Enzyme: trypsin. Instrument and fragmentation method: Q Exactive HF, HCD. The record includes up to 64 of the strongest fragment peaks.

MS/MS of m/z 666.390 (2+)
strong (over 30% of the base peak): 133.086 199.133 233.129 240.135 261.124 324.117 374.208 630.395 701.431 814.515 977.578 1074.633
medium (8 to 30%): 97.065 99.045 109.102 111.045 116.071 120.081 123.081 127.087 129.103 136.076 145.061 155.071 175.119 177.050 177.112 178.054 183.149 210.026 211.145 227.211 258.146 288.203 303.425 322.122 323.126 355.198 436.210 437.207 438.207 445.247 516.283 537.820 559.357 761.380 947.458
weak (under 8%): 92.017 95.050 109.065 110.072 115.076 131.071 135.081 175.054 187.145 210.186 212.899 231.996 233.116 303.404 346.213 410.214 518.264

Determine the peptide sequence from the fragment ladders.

The neutral mass calculated from the precursor m/z 666.390 and charge 2+ is 1330.765 Da.

y ions, from the C-terminus, starting at water plus a proton (19.018):
y1 175.119: +156.101 = R
y2 288.203: +113.084 = L/I
y ion 559.357: +271.154 = residues left unassigned
y ion 630.395: +71.038 = A
y ion 701.431: +71.036 = A
y ion 814.515: +113.084 = L/I
y ion 977.578: +163.063 = Y
y ion 1074.633: +97.055 = P
The whole peptide (MH+) lies 257.14 above the last y ion, matching perhaps E + K, or R + T (order unknown)

We read the b series from the N-terminus, starting from a proton (1.007):
b ion 145.061: +144.054 = perhaps G + S (order unknown)
b ion 258.146: +113.085 = L/I
b ion 355.198: +97.052 = P
b ion 518.264: +163.066 = Y

Together the steps give [gap 144.054]LPYLAA[gap 271.154]LR, with each open stretch written as its mass. L stands for leucine or isoleucine, which have the same mass.

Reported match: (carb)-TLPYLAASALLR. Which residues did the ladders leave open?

(carb)-T accounts for the 144.054 gap (calc. 144.053).
SAL accounts for the 271.154 gap (calc. 271.153).
The peptide's calculated mass is 1330.761 Da.

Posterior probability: 85%
Peaks accounted for:
1074.633	y10
701.431	y7
814.515	y8
630.395	y6
977.578	y9
374.208	internal LPY
240.135	b2-H2O
175.119	y1
559.357	y5
136.076	imm. Y
537.820	y10++
145.061	b1
288.203	y2
355.198	b3
516.283	internal PYLAA
258.146	b2
445.247	internal PYLA
518.264	b4